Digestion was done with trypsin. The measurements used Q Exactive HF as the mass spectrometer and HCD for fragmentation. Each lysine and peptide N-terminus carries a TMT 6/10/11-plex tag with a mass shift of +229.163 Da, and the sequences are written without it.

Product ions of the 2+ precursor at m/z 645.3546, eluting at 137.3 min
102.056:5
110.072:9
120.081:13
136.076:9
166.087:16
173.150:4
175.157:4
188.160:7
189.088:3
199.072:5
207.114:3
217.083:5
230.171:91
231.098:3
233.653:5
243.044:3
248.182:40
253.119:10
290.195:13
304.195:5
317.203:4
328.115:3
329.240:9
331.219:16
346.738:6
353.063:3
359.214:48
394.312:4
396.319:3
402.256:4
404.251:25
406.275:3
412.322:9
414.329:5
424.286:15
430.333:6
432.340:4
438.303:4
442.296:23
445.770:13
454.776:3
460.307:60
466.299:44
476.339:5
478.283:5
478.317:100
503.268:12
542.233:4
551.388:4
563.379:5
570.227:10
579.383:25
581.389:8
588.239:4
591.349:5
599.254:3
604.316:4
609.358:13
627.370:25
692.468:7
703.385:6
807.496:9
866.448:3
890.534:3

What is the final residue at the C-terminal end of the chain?
Phenylalanine, F.

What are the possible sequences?
VHILDTESF (99%)

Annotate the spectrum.
230.171: cleaved tag
466.299: b2
579.383: b3
404.251: b5^2
166.087: y1
445.770: b6-H2O^2
120.081: imm(F)
253.119: y2
807.496: b5
329.240: b1
110.072: imm(H)
692.468: b4
346.738: b4^2
102.056: imm(E)
551.388: a3
438.303: a2
454.776: b6^2
890.534: b6-H2O

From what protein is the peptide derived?
Nucleolar GTP-binding protein 2 (GNL2, Q13823), residues 132 to 140.

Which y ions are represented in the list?
y1 and y2.